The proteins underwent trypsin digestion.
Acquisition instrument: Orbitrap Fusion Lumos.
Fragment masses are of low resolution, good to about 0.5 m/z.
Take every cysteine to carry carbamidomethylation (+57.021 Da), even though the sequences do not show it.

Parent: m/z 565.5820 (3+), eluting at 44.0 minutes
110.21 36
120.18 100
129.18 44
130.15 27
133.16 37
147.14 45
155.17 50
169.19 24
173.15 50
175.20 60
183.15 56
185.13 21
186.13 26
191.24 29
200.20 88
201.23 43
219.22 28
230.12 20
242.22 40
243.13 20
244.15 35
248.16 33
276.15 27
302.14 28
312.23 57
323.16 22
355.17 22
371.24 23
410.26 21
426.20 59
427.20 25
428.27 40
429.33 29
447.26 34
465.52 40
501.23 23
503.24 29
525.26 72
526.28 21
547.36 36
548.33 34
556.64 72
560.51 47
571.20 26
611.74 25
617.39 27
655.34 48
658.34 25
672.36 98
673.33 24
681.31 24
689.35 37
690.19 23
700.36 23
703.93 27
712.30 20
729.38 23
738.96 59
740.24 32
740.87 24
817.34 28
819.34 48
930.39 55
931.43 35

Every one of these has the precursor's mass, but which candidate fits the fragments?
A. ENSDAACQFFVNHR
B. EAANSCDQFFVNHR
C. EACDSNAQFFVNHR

Best fit: B

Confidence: very high
Fragment matches: imm(H) (110.21), imm(F) (120.18), a(2) (173.15), y(1) (175.20), a(3) (244.15), y(2) (312.23), y(8)+++ (355.17), y(6)++ (410.26), y(3) (426.20), b(9)-H2O++ (503.24), y(4) (525.26), y(4) isotope (526.28), y(9)++ (611.74), y(10)++ (655.34), y(5) (672.36), y(5) isotope (673.33), y(11)++ (712.30), y(6) (819.34)